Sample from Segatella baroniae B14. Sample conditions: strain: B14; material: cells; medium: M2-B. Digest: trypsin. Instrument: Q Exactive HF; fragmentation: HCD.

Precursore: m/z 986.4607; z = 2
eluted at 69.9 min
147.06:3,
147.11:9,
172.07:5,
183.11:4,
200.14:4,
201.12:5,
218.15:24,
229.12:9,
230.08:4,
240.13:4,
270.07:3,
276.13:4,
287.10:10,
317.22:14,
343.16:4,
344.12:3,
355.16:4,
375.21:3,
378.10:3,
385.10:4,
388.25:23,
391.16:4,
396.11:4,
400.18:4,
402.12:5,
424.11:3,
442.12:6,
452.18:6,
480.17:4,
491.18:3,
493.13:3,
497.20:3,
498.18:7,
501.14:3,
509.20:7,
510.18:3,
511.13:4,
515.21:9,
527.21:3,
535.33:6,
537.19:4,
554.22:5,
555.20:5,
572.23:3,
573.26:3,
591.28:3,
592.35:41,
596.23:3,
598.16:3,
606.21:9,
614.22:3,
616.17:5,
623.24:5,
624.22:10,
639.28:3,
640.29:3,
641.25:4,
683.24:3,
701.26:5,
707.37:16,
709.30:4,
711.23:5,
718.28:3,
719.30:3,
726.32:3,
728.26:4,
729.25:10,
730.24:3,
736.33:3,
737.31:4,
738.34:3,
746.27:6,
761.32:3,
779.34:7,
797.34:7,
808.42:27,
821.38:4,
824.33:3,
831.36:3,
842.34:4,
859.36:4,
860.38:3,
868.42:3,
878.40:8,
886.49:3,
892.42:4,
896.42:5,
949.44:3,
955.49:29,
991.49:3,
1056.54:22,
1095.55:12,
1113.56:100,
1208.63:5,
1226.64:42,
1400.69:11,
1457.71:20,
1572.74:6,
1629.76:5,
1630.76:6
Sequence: LDNGDGC[Propionamide]LGTFTDGFAVAK
Confidence in the match: high
Mods: propionamide on C7
Calculated monoisotopic mass: 1970.9044 Da
Mass error: +1.2 ppm
Explained intensity: 71%
Backbone bonds with an ion: 17 of 18
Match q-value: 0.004
Source protein: Outer membrane protein (PBR_0331, D8DXY2)
Position in protein: 378-396
Residues whose order the peaks leave open: L1-D2
Matched peaks: y1 147.11 | int NG 172.07 | y2-H2O 200.14 | a2 201.12 | y2 218.15 | b2 229.12 | int DN 230.08 | int GFA 276.13 | int DNG 287.10 | y3 317.22 | b3 343.16 | int NGDG 344.12 | int GFAV 375.21 | y4 388.25 | int DGFA 391.16 | b4 400.18 | int DNGD 402.12 | b5-H2O 497.20 | b5-NH3 498.18 | b5 515.21 | y5 535.33 | b6-H2O 554.22 | b6-NH3 555.20 | b6 572.23 | y6 592.35 | y7 707.37 | a7 718.28 | b7-H2O 728.26 | b7-NH3 729.25 | b7 746.27 | y8 808.42 | a8 831.36 | b8-NH3 842.34 | b8 859.36 | y9 955.49 | y10 1056.54 | y11-H2O 1095.55 | y11 1113.56 | y12-H2O 1208.63 | y12 1226.64 | y13 1400.69 | y14 1457.71 | y15 1572.74 | y16 1629.76 | y16 13C 1630.76